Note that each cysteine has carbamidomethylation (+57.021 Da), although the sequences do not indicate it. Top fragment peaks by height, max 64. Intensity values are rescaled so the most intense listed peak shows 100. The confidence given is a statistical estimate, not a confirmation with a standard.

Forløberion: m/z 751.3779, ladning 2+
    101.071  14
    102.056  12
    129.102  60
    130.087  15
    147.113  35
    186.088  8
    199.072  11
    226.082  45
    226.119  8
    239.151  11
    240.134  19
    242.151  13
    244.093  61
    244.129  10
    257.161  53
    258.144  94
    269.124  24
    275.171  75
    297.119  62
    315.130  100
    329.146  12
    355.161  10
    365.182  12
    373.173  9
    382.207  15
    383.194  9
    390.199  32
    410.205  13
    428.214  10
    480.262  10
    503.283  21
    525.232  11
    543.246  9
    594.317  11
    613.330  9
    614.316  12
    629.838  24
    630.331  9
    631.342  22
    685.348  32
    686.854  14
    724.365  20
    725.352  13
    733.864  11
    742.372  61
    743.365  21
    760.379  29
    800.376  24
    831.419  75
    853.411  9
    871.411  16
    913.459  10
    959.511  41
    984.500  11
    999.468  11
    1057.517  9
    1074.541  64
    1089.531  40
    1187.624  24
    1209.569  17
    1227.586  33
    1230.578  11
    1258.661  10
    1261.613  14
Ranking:
1. ENALDKGEQLEQK: 99%
Elemental formula: C62H104N18O25 | Monoisotopic mass: 1500.7420 Da | Error: -0.5 ppm | Bond coverage: 8 of 12 | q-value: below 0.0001 | Neutral mass: 1500.741 Da | Order not shown by the fragments: G7-E11
Fragment matches:
    101.071  14 = imm Q
    102.056  12 = a(1)
    129.102  60 = y(1)-H2O
    130.087  15 = y(1)-NH3
    147.113  35 = y(1)
    186.088  8 = internal-NA
    199.072  11 = ?
    226.082  45 = b(2)-H2O
    226.119  8 = ?
    239.151  11 = ?
    240.134  19 = ?
    242.151  13 = internal-QL
    244.093  61 = b(2)
    244.129  10 = internal-DK
    257.161  53 = y(2)-H2O
    258.144  94 = y(2)-NH3
    269.124  24 = ?
    275.171  75 = y(2)
    297.119  62 = b(3)-H2O
    315.130  100 = b(3)
    329.146  12 = ?
    355.161  10 = ?
    365.182  12 = ?
    373.173  9 = ?
    382.207  15 = ?
    383.194  9 = ?
    390.199  32 = ?
    410.205  13 = b(4)-H2O
    428.214  10 = b(4)
    480.262  10 = y(8)++
    503.283  21 = ?
    525.232  11 = b(5)-H2O
    543.246  9 = b(5)
    594.317  11 = y(10)++
    613.330  9 = ?
    614.316  12 = ?
    629.838  24 = y(11)++
    630.331  9 = ?
    631.342  22 = ?
    685.348  32 = ?
    686.854  14 = y(12)++
    724.365  20 = ?
    725.352  13 = ?
    733.864  11 = ?
    742.372  61 = prec-H2O++
    743.365  21 = ?
    760.379  29 = ?
    800.376  24 = ?
    831.419  75 = y(7)
    853.411  9 = ?
    871.411  16 = ?
    913.459  10 = ?
    959.511  41 = y(8)
    984.500  11 = ?
    999.468  11 = ?
    1057.517  9 = y(9)-NH3
    1074.541  64 = y(9)
    1089.531  40 = ?
    1187.624  24 = y(10)
    1209.569  17 = b(11)-H2O
    1227.586  33 = b(11)
    1230.578  11 = ?
    1258.661  10 = y(11)
    1261.613  14 = ?

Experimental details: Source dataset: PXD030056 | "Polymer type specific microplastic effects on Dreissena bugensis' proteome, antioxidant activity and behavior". In terms of species, the sample is from Dreissena rostriformis bugensis. Sample details: material: digestive gland. Enzymatic digestion was performed using trypsin. Measurements were performed with Q Exactive HF-X as the instrument.